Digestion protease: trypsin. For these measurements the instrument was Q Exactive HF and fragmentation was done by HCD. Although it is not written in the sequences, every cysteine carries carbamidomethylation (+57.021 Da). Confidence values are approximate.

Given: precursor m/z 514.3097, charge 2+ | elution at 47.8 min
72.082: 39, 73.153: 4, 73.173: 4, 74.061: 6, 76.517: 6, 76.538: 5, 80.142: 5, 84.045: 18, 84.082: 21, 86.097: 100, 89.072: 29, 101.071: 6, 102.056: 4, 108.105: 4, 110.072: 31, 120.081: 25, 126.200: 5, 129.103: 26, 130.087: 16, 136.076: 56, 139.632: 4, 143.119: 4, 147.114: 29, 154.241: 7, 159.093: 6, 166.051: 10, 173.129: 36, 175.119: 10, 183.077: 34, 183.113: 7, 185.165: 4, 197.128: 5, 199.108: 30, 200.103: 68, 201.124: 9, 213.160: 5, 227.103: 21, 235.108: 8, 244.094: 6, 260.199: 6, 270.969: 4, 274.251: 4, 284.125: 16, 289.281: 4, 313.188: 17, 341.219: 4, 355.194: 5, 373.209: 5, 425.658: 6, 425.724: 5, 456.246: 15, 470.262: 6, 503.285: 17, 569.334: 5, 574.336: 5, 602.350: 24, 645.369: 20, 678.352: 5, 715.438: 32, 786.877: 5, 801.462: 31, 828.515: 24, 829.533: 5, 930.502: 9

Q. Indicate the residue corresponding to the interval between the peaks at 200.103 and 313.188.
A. The match is leucine or isoleucine (L/I): gap 113.085, residue mass 113.084.

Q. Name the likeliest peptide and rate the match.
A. AQILVDQIK, probability 0.99

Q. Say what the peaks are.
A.
  86.10 Imm-L/I
  200.10 b2
  72.08 Imm-V
  183.08 b2-NH3
  715.44 y6
  147.11 y1
  129.10 y1-H2O
  828.52 y7
  602.35 y5
  84.08 Imm-K-NH3
  84.05 Imm-Q-NH3
  313.19 b3
  503.29 y4
  130.09 y1-NH3
  456.25 int. LVDQ
  101.07 Imm-Q
  260.20 y2
  244.09 int. DQ
  213.16 int. LV
  185.17 int. LV-CO